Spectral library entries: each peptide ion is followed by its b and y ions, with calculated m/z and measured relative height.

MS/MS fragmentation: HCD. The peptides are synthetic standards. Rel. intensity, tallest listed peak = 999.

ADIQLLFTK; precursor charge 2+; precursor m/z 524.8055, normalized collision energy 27
147.113	110 y_1
187.071	220 b_2
248.160	210 y_2
300.155	170 b_3
375.231	50 y_6^2+
395.229	410 y_3
428.214	120 b_4
431.773	440 y_7^2+
489.287	10 y_8^2+
508.313	420 y_4
541.298	140 b_5
621.397	879 y_5
654.382	60 b_6
749.456	999 y_6
801.451	20 b_7
862.540	430 y_7
977.567	160 y_8

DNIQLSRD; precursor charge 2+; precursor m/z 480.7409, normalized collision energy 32
230.077	939 b_2
290.146	70 y_2
343.161	150 b_3
377.178	370 y_3
471.220	30 b_4
490.262	749 y_4
618.321	999 y_5
731.405	420 y_6

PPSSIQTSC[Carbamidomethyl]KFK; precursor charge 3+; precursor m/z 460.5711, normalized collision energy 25
147.113	60 y_1
195.113	20 b_2
282.145	10 b_3
291.657	20 y_4^2+
294.181	60 y_2
335.173	50 y_5^2+
369.177	150 b_4
385.697	70 y_6^2+
422.276	30 y_3
449.726	40 y_7^2+
482.261	360 b_5
506.268	10 y_8^2+
549.784	30 y_9^2+
582.307	150 y_4
593.300	120 y_10^2+
610.320	150 b_6
617.300	50 b_11^2+
641.827	999 y_11^2+
669.339	270 y_5
711.367	30 b_7
770.387	410 y_6
898.445	60 y_7
958.430	10 b_9
1098.561	20 y_9

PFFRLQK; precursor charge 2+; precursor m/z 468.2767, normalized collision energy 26
147.113	320 y_1
245.128	380 b_2
275.171	30 y_2
388.255	40 y_3
392.197	30 b_3
395.224	240 b_6^2+
419.750	160 y_6^2+
544.357	80 y_4
548.298	70 b_4
661.382	80 b_5
691.425	999 y_5
789.441	330 b_6
838.493	899 y_6

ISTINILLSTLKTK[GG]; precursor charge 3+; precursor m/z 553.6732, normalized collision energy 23
201.123	420 b_2
261.156	80 y_1
302.171	30 b_3
352.719	90 y_5^2+
362.203	160 y_2
396.235	280 y_6^2+
415.255	40 b_4
452.777	170 y_7^2+
490.298	370 y_3
509.319	100 y_8^2+
529.298	130 b_5
565.861	40 y_9^2+
603.382	509 y_4
622.882	190 y_10^2+
642.382	500 b_6
679.424	140 y_11^2+
699.932	20 b_13^2+
704.430	420 y_5
729.948	699 y_12^2+
755.466	519 b_7
773.464	809 y_13^2+
791.462	999 y_6
868.550	110 b_8
904.546	460 y_7
955.582	10 b_9
1017.630	80 y_8
1056.630	10 b_10

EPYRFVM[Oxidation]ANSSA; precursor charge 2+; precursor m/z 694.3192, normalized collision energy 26
177.087	999 y_2
264.119	738 y_3
378.162	190 y_4
449.199	238 y_5
470.223	71 b_7^2+
505.742	95 b_8^2+
546.267	119 b_4
562.763	357 b_9^2+
596.234	357 y_6
606.279	690 b_10^2+
629.798	71 y_11^2+
649.795	119 b_11^2+
693.336	119 b_5
792.404	666 b_6
939.439	571 b_7
998.472	166 y_9
1010.476	595 b_8
1124.519	761 b_9
1161.536	95 y_10
1211.551	357 b_10

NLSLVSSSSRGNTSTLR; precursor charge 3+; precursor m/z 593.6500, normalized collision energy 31
175.119	30 y_1
228.134	160 b_2
315.166	40 b_3
539.784	20 y_10^2+
583.300	60 y_11^2+
626.816	330 y_12^2+
676.350	350 y_13^2+
732.892	280 y_14^2+
748.395	10 y_7
776.408	999 y_15^2+
832.950	20 y_16^2+

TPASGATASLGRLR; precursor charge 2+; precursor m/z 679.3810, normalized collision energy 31
175.119	529 y_1
199.108	290 b_2
270.145	280 b_3
288.203	90 y_2
357.177	140 b_4
472.785	70 y_9^2+
485.235	90 b_6
501.296	130 y_10^2+
544.812	270 y_11^2+
580.331	300 y_12^2+
628.857	999 y_13^2+
701.442	200 y_6
772.479	170 y_7
873.526	190 y_8
944.564	80 y_9
1001.585	220 y_10
1070.559	120 b_12
1088.617	210 y_11
1159.654	130 y_12
1183.643	240 b_13

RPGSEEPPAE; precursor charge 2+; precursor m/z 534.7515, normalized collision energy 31
148.060	280 y_1
219.098	20 y_2
254.161	50 b_2
316.150	210 y_3
328.654	90 b_6^2+
377.180	420 b_7^2+
413.203	579 y_4
425.706	180 b_8^2+
461.225	50 b_9^2+
527.257	130 b_5
656.300	999 b_6
753.353	340 b_7
921.442	250 b_9

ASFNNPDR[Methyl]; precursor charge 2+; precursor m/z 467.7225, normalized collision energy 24
159.076	210 b_2
189.135	100 y_1
258.132	10 y_4^2+
304.162	20 y_2
306.145	20 b_3
315.154	30 y_5^2+
388.688	569 y_6^2+
401.214	999 y_3
420.188	70 b_4
432.204	170 y_7^2+
515.257	579 y_4
534.231	120 b_5
629.300	829 y_5
776.369	400 y_6
863.401	60 y_7

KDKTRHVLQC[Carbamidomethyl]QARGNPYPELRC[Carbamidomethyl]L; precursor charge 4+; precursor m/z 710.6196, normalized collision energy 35
132.102	30 y_1
244.129	70 b_2
292.133	60 y_2
383.720	30 b_6^2+
394.210	100 y_6^2+
433.254	110 b_7^2+
448.234	60 y_3
473.272	20 b_4
489.796	80 b_8^2+
541.295	10 b_13^3+
553.825	50 b_9^2+
561.318	280 y_4
598.316	270 b_15^3+
629.373	20 b_5
630.667	80 b_16^3+
633.840	20 b_10^2+
685.022	20 b_17^3+
690.360	100 y_5
697.870	20 b_11^2+
723.370	30 y_12^2+
733.388	30 b_12^2+
766.432	30 b_6
787.413	999 y_6
789.736	20 y_19^3+
823.418	120 y_20^3+
865.500	30 b_7
866.116	210 y_21^3+
867.414	220 y_14^2+
896.971	529 b_15^2+
904.459	390 y_22^3+
931.443	140 y_15^2+
950.476	30 y_7
987.985	140 y_16^2+
1027.029	20 b_17^2+
1037.520	50 y_17^2+
1047.529	60 y_8
1106.049	40 y_18^2+

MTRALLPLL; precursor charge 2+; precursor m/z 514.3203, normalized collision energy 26
132.102	140 y_1
245.186	30 y_2
342.239	460 y_3
343.705	50 b_6^2+
392.231	999 b_7^2+
448.773	100 b_8^2+
455.323	40 y_4
573.318	80 b_5
686.402	959 b_6
783.455	30 b_7
896.539	260 b_8